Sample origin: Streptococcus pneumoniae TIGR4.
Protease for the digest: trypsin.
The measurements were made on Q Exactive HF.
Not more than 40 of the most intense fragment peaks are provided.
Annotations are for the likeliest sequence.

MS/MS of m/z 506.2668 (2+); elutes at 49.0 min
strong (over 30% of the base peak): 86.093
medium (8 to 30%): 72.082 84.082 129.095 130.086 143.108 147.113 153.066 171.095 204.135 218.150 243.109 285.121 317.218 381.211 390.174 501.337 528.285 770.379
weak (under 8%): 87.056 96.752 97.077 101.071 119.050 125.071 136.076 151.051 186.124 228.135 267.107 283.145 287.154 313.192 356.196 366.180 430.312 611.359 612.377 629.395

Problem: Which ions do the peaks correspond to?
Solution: 84.082 is imm K-NH3 | 87.056 is imm N | 101.071 is a(2) | 130.086 is y(1)-NH3 | 136.076 is imm Y | 147.113 is y(1) | 218.150 is y(2) | 356.196 is b(4) | 381.211 is y(3) | 528.285 is y(4) | 770.379 is y(6)

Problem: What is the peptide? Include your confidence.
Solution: AGLNQFYAK - 0.99

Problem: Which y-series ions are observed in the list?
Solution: y1, y2, y3, y4 and y6.